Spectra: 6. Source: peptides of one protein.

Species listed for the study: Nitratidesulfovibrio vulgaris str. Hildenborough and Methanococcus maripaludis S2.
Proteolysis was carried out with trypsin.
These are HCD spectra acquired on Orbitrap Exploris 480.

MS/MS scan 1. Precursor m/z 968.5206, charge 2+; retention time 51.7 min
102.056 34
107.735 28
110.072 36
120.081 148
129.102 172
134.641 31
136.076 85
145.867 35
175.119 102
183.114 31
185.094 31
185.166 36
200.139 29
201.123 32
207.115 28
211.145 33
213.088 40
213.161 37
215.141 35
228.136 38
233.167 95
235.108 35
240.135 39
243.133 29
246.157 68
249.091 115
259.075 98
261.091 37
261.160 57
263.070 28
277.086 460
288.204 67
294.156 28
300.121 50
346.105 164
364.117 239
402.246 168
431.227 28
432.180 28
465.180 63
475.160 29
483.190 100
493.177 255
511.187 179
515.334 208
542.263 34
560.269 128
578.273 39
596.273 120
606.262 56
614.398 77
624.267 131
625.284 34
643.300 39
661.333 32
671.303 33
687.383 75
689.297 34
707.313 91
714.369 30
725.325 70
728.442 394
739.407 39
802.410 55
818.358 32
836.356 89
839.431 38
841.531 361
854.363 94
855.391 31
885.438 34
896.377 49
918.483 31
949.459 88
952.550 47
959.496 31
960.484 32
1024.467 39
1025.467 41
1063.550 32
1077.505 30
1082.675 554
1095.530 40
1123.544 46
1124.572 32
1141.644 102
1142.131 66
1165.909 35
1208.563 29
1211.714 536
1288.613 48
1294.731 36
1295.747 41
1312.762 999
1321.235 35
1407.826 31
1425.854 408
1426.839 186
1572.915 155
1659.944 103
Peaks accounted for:
y1 +R: 175.119
y2 +L: 288.204
y3 +N: 402.246
y4 +L: 515.334
y5 +V: 614.398
y6 +N: 728.442
y7 +I: 841.531
y9 +IQ: 1082.675
y10 +E: 1211.714
y11 +T: 1312.762
y12 +L: 1425.854
y13 +F: 1572.915
y14 +S: 1659.944
b2 +M(ox)E: 277.086
b3 +S: 364.117
b4 +F: 511.187
b5 +L: 624.267
b6 +T: 725.325
b7 +E: 854.363
y8-NH3: 952.550
y11-NH3: 1295.747
y12-H2O: 1407.826
b2-CH4SO: 213.088
b2-H2O: 259.075
b3-CH4SO: 300.121
b3-H2O: 346.105
b4-H2O: 493.177
b5-H2O: 606.262
b6-H2O: 707.313
b7-H2O: 836.356
b9-H2O: 1077.505
a2: 249.091
a4: 483.190
a5: 596.273
prec-H2O 2+: 959.496
VL-CO internal: 185.166
IN-CO internal: 200.139
SF-CO internal: 207.115
VL internal: 213.161
LT internal: 215.141
IN internal: 228.136
FL-CO internal: 233.167
SF internal: 235.108
EI internal: 243.133
FL internal: 261.160
imm. E: 102.056
imm. F: 120.081
Top hit: M(ox)ESFLTEIQINVLNLR
Posterior probability: 0.99

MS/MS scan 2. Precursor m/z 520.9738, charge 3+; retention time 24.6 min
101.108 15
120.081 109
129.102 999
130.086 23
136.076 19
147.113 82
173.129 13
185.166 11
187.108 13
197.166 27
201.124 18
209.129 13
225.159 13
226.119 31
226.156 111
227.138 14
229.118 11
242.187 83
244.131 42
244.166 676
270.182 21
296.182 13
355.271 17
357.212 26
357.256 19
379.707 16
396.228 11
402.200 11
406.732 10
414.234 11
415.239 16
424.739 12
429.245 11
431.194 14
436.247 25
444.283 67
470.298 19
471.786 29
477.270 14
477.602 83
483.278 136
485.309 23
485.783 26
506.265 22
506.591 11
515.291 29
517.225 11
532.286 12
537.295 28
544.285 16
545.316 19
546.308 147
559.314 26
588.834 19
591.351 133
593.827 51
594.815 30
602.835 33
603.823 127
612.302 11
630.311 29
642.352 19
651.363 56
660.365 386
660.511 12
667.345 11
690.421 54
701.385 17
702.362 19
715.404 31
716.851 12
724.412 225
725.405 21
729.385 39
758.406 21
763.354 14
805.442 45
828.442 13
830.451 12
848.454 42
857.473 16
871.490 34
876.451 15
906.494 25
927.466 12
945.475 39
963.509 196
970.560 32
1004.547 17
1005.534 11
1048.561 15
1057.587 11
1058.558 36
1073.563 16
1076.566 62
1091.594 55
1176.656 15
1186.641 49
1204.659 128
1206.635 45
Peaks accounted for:
y1 +K: 147.113
y2 +P: 244.166
y4 +SI: 444.283
y5 +F: 591.351
y5 2+: 296.182
y6 +V: 690.421
y7 +D: 805.442
y8 +T: 906.494
y9 +G: 963.509
y10 2+ +K: 546.308
y11 +D: 1206.635
y11 2+: 603.823
y12 2+ +I: 660.365
y13 2+ +K: 724.412
y13 3+: 483.278
b2 +IK: 242.187
b3 +I: 355.271
b4 +D: 470.298
b8: 871.490
b8 2+: 436.247
b9 +V: 970.560
b9 2+: 485.783
b10 2+ +F: 559.314
b11 +S: 1204.659
b11 2+: 602.835
y1-H2O: 129.102
y1-NH3: 130.086
y2-H2O: 226.156
y2-NH3: 227.138
y11-H2O 2+: 594.815
y12-H2O 2+: 651.363
y13-H2O 2+: 715.404
b2-NH3: 225.159
b9-NH3 2+: 477.270
b11-H2O: 1186.641
b11-H2O 2+: 593.827
prec-NH3 3+: 515.291
SI-CO internal: 173.129
SI internal: 201.124
ID internal: 229.118
DK internal: 244.131
KID internal: 357.212
DKGT internal: 402.200
IDKG internal: 414.234
KIDK internal: 485.309
imm. K: 101.108
imm. F: 120.081
Top hit: IKIDKGTDVFSIPK
Posterior probability: 0.99

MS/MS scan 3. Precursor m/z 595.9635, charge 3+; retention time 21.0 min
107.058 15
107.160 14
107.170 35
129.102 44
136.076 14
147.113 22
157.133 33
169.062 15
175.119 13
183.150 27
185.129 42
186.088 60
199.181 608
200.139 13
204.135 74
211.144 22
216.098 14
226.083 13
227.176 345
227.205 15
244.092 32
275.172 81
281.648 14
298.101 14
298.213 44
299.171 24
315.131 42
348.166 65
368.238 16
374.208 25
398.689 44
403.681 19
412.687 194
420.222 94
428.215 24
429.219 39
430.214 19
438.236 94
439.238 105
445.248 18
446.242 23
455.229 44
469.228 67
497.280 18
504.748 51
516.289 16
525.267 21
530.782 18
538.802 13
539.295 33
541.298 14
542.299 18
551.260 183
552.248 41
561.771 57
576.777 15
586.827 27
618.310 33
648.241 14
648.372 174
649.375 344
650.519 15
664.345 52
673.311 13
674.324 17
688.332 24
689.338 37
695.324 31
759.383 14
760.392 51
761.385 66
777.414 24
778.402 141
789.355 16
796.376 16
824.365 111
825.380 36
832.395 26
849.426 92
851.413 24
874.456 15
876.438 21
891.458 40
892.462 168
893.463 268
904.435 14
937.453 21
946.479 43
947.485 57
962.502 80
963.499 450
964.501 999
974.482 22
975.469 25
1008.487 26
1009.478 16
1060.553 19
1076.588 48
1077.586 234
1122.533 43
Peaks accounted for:
y1 +R: 175.119
y4 +GTS: 420.222
y5 +M: 551.260
y6 +I: 664.345
y8 +AN: 849.426
y9 +I: 962.502
b6: 695.324
b6 2+: 348.166
b7 +E: 824.365
b7 2+: 412.687
b8 +I: 937.453
b8 2+: 469.228
b9 +A: 1008.487
b9 2+: 504.748
b10 +N: 1122.533
b10 2+: 561.771
b11 2+ +I: 618.310
y8-NH3: 832.395
b5-H2O 2+: 281.648
b7-H2O 2+: 403.681
a7: 796.376
IAN internal: 299.171
EIAN internal: 428.215
ANIM internal: 430.214
Top hit: RGHTQDEIANIMGTSR
Posterior probability: 0.99
Probably mixed in: ILANEPIYAGK/2 at m/z 594.84, with y1 147.113, y2 204.135, b2 227.176, y3 275.172, b3 298.213, y4 438.236, b5 541.298, y6 648.372, y7 777.414, y8 891.458

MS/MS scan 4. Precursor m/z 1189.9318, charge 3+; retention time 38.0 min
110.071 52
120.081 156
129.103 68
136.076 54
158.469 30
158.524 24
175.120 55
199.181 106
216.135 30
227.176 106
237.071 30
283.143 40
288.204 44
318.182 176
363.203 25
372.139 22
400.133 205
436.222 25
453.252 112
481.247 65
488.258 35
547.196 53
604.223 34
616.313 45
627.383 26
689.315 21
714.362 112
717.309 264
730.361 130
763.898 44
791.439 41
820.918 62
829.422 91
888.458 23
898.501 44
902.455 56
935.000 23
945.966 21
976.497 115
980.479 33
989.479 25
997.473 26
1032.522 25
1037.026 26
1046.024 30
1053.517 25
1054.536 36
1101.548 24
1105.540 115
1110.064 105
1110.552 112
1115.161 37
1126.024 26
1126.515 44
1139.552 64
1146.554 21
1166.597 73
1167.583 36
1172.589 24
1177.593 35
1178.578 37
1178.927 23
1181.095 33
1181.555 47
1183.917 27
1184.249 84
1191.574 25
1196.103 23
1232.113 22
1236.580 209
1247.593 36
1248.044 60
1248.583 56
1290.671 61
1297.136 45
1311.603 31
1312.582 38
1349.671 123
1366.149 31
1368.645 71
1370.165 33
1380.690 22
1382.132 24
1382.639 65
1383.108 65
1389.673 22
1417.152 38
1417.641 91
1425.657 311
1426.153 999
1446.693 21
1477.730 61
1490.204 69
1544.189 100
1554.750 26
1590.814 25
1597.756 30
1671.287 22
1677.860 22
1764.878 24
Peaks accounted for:
y1 +R: 175.120
y4 +NAQ: 488.258
y5 +Q: 616.313
y6 +N: 730.361
y7 +V: 829.422
y8 +F: 976.497
y9 +E: 1105.540
y10 +M: 1236.580
y11 +I: 1349.671
y12 +Q: 1477.730
y13 +L: 1590.814
y14 +S: 1677.860
y15 +S: 1764.878
y19 2+: 1139.552
y20 2+ +I: 1196.103
y24 2+: 1446.693
y25 2+ +S: 1490.204
y28 2+ +FSK: 1671.287
b2 +II: 227.176
b7: 791.439
b10 +QEE: 1177.593
b11 +I: 1290.671
b12 2+ +H: 714.362
b13 2+ +V: 763.898
b14 2+ +N: 820.918
b15 2+ +Y: 902.455
b16 2+ +S: 945.966
b17 2+ +S: 989.479
b18 2+ +L: 1046.024
b19 2+ +Q: 1110.064
b20 2+ +I: 1166.597
b21 2+ +M: 1232.113
b23 2+ +EF: 1370.165
b27 2+: 1597.756
b17-H2O 2+: 980.479
b18-H2O 2+: 1037.026
b19-NH3 2+: 1101.548
a2: 199.181
prec-H2O 3+: 1183.917
prec-NH3 3+: 1184.249
FSK internal: 363.203
imm. H: 110.071
imm. F: 120.081
imm. Y: 136.076
Top hit: IIFSKSDQEEIHVNYSSLQIMEFVNQNAQR
Posterior probability: 0.99

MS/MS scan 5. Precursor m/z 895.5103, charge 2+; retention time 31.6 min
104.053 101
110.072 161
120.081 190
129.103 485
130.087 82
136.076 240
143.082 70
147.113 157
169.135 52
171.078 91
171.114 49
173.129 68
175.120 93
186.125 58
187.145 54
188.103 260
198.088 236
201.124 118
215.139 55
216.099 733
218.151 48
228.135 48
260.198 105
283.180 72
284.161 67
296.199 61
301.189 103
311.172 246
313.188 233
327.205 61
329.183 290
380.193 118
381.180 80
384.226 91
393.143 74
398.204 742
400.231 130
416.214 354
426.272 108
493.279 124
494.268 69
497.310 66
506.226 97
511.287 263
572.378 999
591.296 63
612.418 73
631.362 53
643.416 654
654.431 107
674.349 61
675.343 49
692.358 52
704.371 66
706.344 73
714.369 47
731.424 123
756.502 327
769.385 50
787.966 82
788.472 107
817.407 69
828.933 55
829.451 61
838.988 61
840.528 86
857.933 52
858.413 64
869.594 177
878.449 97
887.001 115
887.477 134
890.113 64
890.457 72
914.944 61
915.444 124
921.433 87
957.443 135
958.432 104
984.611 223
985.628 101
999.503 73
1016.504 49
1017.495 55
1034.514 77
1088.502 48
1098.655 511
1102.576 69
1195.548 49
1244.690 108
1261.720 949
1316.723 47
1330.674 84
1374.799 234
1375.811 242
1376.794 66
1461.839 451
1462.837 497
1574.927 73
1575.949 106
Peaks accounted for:
y1 +K: 147.113
y2 +I: 260.198
y5 +PSK: 572.378
y6 +A: 643.416
y7 +I: 756.502
y8 +I: 869.594
y9 +D: 984.611
y10 +N: 1098.655
y11 +Y: 1261.720
y11 2+: 631.362
y12 +I: 1374.799
y13 +S: 1461.839
y13 2+: 731.424
y14 +L: 1574.927
y14 2+: 787.966
b2 +NT: 216.099
b3 +L: 329.183
b4 +S: 416.214
b6 +IY: 692.358
b8 +ND: 921.433
b9 +I: 1034.514
y1-H2O: 129.103
y1-NH3: 130.087
y11-NH3: 1244.690
b2-H2O: 198.088
b3-H2O: 311.172
b4-H2O: 398.204
b5-H2O: 511.287
b6-H2O: 674.349
b6-NH3: 675.343
b9-H2O: 1016.504
b9-NH3: 1017.495
a2: 188.103
a3: 301.189
prec-NH3 2+: 887.001
LS-CO internal: 173.129
TL-CO internal: 187.145
LS internal: 201.124
TL internal: 215.139
PSK internal: 313.188
APSK internal: 384.226
YND internal: 393.143
PSKI internal: 426.272
IYND internal: 506.226
imm. Y: 136.076
y14 2+ iso1: 788.472
y12 iso1: 1375.811
y13 iso1: 1462.837
Top hit: NTLSIYNDIIAPSKIK
Posterior probability: 0.99

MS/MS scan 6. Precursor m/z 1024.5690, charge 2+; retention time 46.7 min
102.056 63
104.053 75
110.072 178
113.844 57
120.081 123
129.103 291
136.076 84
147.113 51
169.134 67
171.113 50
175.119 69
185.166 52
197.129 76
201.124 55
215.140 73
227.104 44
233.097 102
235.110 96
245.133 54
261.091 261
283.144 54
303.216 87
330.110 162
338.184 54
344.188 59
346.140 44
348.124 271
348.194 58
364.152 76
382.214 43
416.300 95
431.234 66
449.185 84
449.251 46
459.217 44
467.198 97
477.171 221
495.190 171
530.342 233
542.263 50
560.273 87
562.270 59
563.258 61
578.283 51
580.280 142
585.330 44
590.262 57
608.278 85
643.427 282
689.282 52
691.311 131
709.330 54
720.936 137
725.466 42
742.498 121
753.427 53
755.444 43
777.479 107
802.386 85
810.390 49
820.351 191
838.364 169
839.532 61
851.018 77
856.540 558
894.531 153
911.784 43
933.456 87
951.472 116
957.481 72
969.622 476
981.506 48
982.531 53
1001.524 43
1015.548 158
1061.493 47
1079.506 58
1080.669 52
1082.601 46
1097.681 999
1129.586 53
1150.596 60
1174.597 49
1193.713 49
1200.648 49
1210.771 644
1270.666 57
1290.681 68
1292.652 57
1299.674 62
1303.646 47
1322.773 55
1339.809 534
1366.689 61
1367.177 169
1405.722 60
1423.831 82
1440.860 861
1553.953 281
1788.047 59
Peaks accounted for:
y1 +K: 147.113
y2 +R: 303.216
y3 +L: 416.300
y4 +N: 530.342
y5 +L: 643.427
y6 +V: 742.498
y7 +N: 856.540
y8 +I: 969.622
y9 +Q: 1097.681
y10 +I: 1210.771
y11 +E: 1339.809
y12 +T: 1440.860
y12 2+: 720.936
y13 +L: 1553.953
y13 2+: 777.479
y14 2+ +F: 851.018
y15 +S: 1788.047
y15 2+: 894.531
b2 +ME: 261.091
b3 +S: 348.124
b4 +F: 495.190
b5 +L: 608.278
b6 +T: 709.330
b7 +E: 838.364
b9 +IQ: 1079.506
b12 +INV: 1405.722
y1-H2O: 129.103
y6-NH3: 725.466
y9-NH3: 1080.669
y11-NH3: 1322.773
y12-NH3: 1423.831
b3-H2O: 330.110
b5-H2O: 590.262
b6-H2O: 691.311
b7-H2O: 820.351
b8-H2O: 933.456
b9-H2O: 1061.493
b10-H2O: 1174.597
a2: 233.097
a4: 467.198
a5: 580.280
prec-H2O 2+: 1015.548
LT-H2O internal: 197.129
LT internal: 215.140
SF internal: 235.110
ESF-H2O internal: 346.140
SFL internal: 348.194
ESF internal: 364.152
imm. E: 102.056
imm. M: 104.053
imm. F: 120.081
Top hit: MESFLTEIQINVLNLRK
Posterior probability: 0.99

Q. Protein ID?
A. Putative transcriptional regulatory protein MMP0086 (MMP0086, Q6M132, Methanococcus maripaludis).

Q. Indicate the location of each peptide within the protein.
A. MESFLTEIQINVLNLR (1-16), MESFLTEIQINVLNLRK (1-17), RGHTQDEIANIMGTSR (18-33), NTLSIYNDIIAPSKIK (52-67), IKIDKGTDVFSIPK (66-79), IIFSKSDQEEIHVNYSSLQIMEFVNQNAQR (80-109).

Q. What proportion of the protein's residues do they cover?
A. Coverage by residue: 91 of 149 (61%).